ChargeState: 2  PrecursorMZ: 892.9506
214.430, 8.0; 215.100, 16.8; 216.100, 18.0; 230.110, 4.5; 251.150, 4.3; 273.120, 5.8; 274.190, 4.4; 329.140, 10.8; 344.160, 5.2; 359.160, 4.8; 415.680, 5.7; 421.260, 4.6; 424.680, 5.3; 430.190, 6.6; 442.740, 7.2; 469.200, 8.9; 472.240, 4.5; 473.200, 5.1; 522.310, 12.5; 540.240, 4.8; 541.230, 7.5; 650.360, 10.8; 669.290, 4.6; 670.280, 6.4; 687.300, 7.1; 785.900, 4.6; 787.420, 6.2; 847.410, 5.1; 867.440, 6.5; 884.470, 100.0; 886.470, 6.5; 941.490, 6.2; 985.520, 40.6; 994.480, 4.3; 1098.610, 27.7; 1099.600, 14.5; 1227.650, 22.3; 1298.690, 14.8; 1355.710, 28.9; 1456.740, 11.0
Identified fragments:
mz,ion
884.47,y(7)
985.52,y(8)
1355.71,y(12)
1098.61,y(9)
1227.65,y(10)
215.10,b(2)
1298.69,y(11)
522.31,y(4)
1456.74,y(13)
650.36,y(5)
329.14,b(3)
469.20,b(5)-H2O
541.23,b(6)-NH3
687.30,b(7)
430.19,b(4)
867.44,y(7)-NH3
670.28,b(7)-NH3
787.42,y(6)
273.12,int(NTG)
540.24,b(6)-H2O
669.29,b(7)-H2O
785.90,y(14)(2+)
421.26,y(3)
274.19,y(2)
Possible peptides:
1. DVNTGAELTPHQTFVR 99%
Modifications: none; Elemental formula: C77H121N23O26; Precursor error: +0.7 ppm; Matched intensity: 77%; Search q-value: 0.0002; Protein match: Dolichyl-diphosphooligosaccharide--protein glycosyltransferase subunit 2 (Rpn2, P25235); Protein positions: 422-437; Protein's organism: Rattus norvegicus; Precursor neutral mass: 1783.887 Da; Residues whose order the peaks leave open: D1-V2, V15-R16

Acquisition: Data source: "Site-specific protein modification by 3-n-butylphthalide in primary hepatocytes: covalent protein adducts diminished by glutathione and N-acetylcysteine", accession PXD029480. This sample is of Rattus norvegicus origin. Protease for the digest: trypsin. Recorded on Q Exactive HF-X.